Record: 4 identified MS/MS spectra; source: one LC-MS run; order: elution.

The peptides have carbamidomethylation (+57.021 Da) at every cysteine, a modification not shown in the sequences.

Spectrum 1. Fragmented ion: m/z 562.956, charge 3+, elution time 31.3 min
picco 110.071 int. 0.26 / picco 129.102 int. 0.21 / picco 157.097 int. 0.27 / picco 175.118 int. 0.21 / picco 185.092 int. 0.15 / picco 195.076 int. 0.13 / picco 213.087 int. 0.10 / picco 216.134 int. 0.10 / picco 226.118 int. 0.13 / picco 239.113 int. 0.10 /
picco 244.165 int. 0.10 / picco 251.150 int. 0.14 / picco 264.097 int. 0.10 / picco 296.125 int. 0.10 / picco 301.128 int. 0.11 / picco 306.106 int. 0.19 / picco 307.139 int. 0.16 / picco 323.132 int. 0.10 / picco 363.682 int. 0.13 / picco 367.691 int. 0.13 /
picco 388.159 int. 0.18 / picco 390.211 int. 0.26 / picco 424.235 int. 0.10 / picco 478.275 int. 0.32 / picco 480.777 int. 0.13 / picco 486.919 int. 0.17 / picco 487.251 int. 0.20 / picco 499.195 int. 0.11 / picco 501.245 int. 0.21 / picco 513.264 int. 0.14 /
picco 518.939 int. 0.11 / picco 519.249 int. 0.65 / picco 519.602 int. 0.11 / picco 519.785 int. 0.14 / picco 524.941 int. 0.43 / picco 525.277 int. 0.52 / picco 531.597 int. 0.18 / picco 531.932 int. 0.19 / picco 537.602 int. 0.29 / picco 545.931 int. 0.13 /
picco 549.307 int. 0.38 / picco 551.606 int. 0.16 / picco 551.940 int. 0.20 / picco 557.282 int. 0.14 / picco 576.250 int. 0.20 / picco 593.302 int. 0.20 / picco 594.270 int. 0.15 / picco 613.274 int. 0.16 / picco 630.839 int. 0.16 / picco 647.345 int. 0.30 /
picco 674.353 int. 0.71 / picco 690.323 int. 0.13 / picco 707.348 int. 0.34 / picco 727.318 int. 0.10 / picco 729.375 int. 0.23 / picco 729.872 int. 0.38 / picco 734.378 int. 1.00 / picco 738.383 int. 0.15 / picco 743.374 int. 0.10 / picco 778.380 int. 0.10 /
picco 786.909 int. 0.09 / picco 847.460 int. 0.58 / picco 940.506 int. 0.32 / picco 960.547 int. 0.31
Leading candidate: NPQSYHLLSKEQSR (prob. 99%)
Elemental formula: C72H115N23O24
Backbone bonds with an ion: 12 of 13
Taxon: Homo sapiens
Fragment ions: 110.071: immonium H, 175.118: y(1), 195.076: b(2)-NH3, 216.134: internal SK, 226.118: internal PQ, 251.150: internal HL, 301.128: internal YH, 323.132: b(3)-NH3, 367.691: y(6)²⁺, 388.159: internal SYH, 390.211: y(3), 424.235: y(7)²⁺, 480.777: y(8)²⁺, 501.245: y(4)-H2O, 519.249: y(4), 524.941: y(13)³⁺, 525.277: y(13)³⁺ M+1, 549.307: y(9)²⁺, 557.282: parent-NH3³⁺, 613.274: internal PQSYH, 630.839: y(10)²⁺, 647.345: y(5), 674.353: y(11)²⁺, 727.318: b(6), 729.375: y(12)-H2O²⁺, 729.872: y(12)-NH3²⁺, 734.378: y(6), 738.383: y(12)²⁺, 786.909: y(13)²⁺, 847.460: y(7), 960.547: y(8)

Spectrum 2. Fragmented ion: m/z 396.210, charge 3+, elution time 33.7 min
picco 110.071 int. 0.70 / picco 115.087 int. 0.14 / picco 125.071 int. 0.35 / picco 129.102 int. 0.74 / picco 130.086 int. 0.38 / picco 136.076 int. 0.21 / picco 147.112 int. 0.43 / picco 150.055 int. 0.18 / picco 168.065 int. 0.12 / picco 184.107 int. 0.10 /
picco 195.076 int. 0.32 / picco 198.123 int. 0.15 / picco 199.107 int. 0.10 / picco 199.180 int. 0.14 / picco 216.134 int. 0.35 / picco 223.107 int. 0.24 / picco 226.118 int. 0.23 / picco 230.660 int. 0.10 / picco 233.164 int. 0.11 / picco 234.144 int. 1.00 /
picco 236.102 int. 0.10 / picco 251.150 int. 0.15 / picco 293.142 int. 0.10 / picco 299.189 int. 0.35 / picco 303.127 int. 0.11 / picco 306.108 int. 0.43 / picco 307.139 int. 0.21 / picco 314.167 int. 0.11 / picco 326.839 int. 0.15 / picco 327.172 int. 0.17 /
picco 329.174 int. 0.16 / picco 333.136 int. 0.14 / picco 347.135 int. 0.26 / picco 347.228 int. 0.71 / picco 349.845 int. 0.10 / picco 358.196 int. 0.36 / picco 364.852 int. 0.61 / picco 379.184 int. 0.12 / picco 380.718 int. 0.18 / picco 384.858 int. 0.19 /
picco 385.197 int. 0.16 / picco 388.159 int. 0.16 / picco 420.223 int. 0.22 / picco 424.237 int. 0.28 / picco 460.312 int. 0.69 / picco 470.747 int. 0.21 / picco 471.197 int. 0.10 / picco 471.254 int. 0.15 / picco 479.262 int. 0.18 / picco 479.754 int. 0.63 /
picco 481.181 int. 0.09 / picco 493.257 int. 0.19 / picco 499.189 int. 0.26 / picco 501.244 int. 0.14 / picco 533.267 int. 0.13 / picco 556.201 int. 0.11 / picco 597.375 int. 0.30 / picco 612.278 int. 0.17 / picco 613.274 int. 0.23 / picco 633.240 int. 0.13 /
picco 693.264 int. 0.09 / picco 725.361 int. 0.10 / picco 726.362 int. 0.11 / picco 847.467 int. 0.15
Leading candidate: NPQSYHLLSK (prob. 99%)
Elemental formula: C53H83N15O16
Backbone bonds with an ion: 8 of 9
Taxon: Homo sapiens
Fragment ions: 110.071: immonium H, 129.102: y(1)-H2O, 130.086: y(1)-NH3, 136.076: immonium Y, 147.112: y(1), 184.107: a(2), 195.076: b(2)-NH3, 198.123: internal PQ-CO, 216.134: y(2)-H2O, 226.118: internal PQ, 230.660: y(4)²⁺, 234.144: y(2), 251.150: internal HL, 299.189: y(5)²⁺, 347.228: y(3), 358.196: y(9)³⁺, 380.718: y(6)²⁺, 388.159: internal SYH, 424.237: y(7)²⁺, 460.312: y(4), 479.262: y(8)-H2O²⁺, 479.754: y(8)-NH3²⁺, 501.244: internal SYHL, 597.375: y(5), 613.274: internal PQSYH, 847.467: y(7)

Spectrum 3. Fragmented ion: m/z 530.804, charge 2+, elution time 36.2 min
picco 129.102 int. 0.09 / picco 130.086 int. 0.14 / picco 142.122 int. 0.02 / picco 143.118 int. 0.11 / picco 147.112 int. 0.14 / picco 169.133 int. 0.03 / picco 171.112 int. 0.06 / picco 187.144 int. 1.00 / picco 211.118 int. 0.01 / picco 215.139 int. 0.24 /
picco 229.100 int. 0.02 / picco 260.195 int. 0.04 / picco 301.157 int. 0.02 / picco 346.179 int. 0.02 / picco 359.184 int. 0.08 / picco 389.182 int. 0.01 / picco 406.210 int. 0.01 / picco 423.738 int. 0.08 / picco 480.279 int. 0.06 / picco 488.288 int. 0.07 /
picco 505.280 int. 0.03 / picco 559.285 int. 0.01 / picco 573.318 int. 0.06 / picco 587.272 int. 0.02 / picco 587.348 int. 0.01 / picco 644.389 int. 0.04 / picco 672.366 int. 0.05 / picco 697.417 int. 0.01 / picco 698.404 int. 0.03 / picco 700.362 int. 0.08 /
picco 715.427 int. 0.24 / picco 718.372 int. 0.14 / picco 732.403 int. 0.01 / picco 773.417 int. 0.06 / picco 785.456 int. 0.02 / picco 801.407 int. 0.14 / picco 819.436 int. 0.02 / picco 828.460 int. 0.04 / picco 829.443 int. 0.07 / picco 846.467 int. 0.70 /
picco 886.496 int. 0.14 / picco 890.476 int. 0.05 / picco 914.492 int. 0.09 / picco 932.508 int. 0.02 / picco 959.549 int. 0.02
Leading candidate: TLMARPMIK (prob. 99%)
Elemental formula: C46H85N13O11S2
Backbone bonds with an ion: 7 of 8
Taxon: Homo sapiens
Fragment ions: 129.102: y(1)-H2O, 130.086: y(1)-NH3, 147.112: y(1), 187.144: a(2), 215.139: b(2), 229.100: internal PM, 260.195: y(2), 346.179: b(3), 359.184: internal MAR, 423.738: y(7)²⁺, 480.279: y(8)²⁺, 488.288: y(4), 573.318: b(5), 644.389: y(5), 698.404: y(6)-NH3, 715.427: y(6), 773.417: a(7), 801.407: b(7), 829.443: y(7)-NH3, 846.467: y(7), 886.496: a(8), 914.492: b(8), 959.549: y(8)

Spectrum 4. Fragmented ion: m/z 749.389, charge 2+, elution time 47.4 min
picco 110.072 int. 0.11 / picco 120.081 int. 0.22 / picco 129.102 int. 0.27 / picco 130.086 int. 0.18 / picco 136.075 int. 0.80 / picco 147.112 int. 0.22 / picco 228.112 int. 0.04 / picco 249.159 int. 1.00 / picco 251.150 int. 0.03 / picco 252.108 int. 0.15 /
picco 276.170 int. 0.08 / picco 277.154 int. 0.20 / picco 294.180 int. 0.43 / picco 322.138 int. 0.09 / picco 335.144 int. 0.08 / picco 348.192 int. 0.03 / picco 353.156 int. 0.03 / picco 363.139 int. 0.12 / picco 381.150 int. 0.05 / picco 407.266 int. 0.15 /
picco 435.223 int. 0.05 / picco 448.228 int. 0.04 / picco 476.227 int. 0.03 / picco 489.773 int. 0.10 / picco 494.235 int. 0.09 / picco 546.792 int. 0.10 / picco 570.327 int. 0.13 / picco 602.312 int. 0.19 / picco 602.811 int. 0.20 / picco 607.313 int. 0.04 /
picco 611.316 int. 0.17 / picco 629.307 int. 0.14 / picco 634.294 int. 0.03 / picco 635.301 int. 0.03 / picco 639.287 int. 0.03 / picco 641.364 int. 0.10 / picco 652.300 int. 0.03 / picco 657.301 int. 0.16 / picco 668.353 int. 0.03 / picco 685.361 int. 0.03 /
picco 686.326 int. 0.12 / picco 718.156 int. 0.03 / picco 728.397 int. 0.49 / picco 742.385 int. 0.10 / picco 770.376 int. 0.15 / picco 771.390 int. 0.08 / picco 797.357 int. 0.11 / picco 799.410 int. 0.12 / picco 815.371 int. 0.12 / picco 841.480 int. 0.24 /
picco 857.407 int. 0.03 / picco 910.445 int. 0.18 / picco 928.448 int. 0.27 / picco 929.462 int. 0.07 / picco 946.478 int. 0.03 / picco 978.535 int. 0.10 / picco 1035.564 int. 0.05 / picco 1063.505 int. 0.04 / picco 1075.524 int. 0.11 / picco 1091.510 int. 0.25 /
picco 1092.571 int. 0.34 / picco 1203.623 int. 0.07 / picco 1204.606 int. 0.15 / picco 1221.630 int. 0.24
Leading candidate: YLEGGHISAYLFK (prob. 99%)
Elemental formula: C72H104N16O19
Backbone bonds with an ion: 11 of 12
Taxon: Homo sapiens
Fragment ions: 110.072: immonium H, 120.081: immonium F, 129.102: y(1)-H2O, 130.086: y(1)-NH3, 136.075: immonium Y, 147.112: y(1), 249.159: a(2), 251.150: internal HI, 252.108: internal GGH, 276.170: y(2)-H2O, 277.154: b(2), 294.180: y(2), 322.138: internal SAY, 348.192: internal AYL, 381.150: internal EGGH, 407.266: y(3), 435.223: internal ISAY, 489.773: y(8)²⁺, 546.792: y(10)²⁺, 570.327: y(4), 602.312: y(11)-H2O²⁺, 602.811: b(11)²⁺, 611.316: y(11)²⁺, 629.307: a(6), 639.287: b(6)-H2O, 641.364: y(5), 657.301: b(6), 728.397: y(6), 742.385: a(7), 770.376: b(7), 841.480: y(7), 857.407: b(8), 910.445: b(9)-H2O, 928.448: b(9), 978.535: y(8), 1035.564: y(9), 1091.510: b(10), 1092.571: y(10), 1203.623: y(11)-H2O, 1204.606: b(11), 1221.630: y(11)

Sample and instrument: The sample was sourced from Homo sapiens. Digestion enzyme: trypsin. Spectra were acquired by HCD fragmentation.